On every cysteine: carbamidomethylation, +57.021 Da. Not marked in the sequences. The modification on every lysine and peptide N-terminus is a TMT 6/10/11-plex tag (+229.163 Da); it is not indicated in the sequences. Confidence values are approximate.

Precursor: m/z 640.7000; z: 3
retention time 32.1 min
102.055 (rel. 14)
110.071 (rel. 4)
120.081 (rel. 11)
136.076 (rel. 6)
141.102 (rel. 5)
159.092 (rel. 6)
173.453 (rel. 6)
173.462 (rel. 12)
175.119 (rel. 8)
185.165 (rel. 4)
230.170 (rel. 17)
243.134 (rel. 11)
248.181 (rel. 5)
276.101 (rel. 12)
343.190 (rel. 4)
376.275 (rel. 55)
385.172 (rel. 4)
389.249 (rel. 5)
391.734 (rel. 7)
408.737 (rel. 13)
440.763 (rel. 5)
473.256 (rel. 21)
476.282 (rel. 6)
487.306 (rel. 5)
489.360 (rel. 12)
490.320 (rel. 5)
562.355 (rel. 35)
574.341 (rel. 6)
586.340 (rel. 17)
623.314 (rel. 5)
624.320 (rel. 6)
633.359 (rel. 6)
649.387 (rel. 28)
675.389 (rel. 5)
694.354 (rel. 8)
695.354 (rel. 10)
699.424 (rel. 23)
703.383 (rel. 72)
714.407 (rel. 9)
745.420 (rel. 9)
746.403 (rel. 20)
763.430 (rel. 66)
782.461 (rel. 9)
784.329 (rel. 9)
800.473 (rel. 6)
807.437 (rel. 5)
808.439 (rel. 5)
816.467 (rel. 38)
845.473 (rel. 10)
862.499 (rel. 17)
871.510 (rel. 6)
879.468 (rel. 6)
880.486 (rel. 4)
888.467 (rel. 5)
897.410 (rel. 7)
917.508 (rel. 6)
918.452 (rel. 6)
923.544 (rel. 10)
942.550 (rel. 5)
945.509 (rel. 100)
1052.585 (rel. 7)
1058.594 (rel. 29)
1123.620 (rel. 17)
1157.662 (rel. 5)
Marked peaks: 376.275 (y1), 562.355 (y2), 649.387 (y3), 763.430 (y4), 862.499 (y5), 487.306 (b3), 574.341 (b4), 703.383 (b5), 816.467 (b6), 945.509 (b7), 1058.594 (b8), 1157.662 (b9), 745.420 (y4-18), 746.403 (y4-17), 845.473 (y5-17), 675.389 (a5), 917.508 (a7), 243.134 (internal EL), 102.055 (immonium E), 159.092 (immonium W), 230.170 (tag ion)
Potential peptides:
- VASSELELVNSWK (99%)
Chemical formula: C81[13C]8H144N18[15N]2O26; Theoretical neutral mass: 1919.0770 Da; Mass error: +0.6 ppm; Cleavages seen: 10 of 12; From protein: Mucin-6 (MUC6, Q6W4X9); Neutral mass: 1919.078 Da

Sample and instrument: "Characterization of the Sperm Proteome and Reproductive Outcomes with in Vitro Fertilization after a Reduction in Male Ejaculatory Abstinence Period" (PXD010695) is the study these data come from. Species of origin: Homo sapiens. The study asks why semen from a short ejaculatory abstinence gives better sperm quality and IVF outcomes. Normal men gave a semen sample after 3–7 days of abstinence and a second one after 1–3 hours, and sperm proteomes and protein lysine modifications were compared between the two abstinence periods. Conditions of this sample: material: sperm from semen; clinical group: normal. The protease here was trypsin. The mass spectrometer used was Orbitrap Fusion, with HCD as the fragmentation method.